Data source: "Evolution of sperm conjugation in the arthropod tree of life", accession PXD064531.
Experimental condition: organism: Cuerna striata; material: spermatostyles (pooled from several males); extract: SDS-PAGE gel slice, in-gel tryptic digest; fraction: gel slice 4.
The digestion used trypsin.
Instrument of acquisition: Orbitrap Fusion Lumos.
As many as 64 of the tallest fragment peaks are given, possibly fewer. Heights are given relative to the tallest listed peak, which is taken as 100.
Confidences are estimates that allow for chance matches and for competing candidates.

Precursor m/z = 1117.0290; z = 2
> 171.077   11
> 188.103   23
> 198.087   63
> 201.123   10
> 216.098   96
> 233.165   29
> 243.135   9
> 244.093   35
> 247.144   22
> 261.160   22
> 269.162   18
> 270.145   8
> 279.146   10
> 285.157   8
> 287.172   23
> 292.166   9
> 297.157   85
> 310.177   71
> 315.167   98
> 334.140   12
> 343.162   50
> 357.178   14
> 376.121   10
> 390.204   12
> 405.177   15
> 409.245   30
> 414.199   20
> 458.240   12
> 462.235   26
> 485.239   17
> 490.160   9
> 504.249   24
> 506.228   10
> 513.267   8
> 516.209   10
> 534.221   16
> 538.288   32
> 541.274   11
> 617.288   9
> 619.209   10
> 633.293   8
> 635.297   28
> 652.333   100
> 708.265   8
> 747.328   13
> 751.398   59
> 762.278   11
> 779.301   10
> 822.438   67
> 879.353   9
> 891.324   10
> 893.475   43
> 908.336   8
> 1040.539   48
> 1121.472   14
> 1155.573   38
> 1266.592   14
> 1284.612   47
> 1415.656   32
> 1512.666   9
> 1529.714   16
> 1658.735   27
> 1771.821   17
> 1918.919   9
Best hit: NTVFLENMEDFAAVNEVYK, 99%
Mods: none
Chemical formula: C100H149N23O33S
Theoretical neutral mass: 2232.0409 Da
Error: +1.1 ppm
Bonds covered: 15 of 18
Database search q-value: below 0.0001
Observed mass: 2232.043 Da
Order not fixed by the main ion series: N1-T2, E6-N7, Y18-K19
Fragment ions:
y2	310.177
y3	409.245
y4	538.288
y5	652.333
y6	751.398
y7	822.438
y8	893.475
y9	1040.539
y10	1155.573
y11	1284.612
y12	1415.656
y14	1658.735
y15	1771.821
b2	216.098
b3	315.167
b4	462.235
y2-H2O	292.166
y11-H2O	1266.592
y13-NH3	1512.666
b2-H2O	198.087
b3-H2O	297.157
a2	188.103
a3	287.172
internal-TV	201.123
internal-FL-CO	233.165
internal-LE	243.135
internal-EN	244.093
internal-VF	247.144
internal-FL	261.160
internal-AVN	285.157
internal-DFA	334.140
internal-VNE	343.162
internal-LEN	357.178
internal-MED	376.121
internal-FLE	390.204
internal-DFAA	405.177
internal-AVNE	414.199
internal-NMED	490.160
internal-FLEN	504.249
internal-NEVY	506.228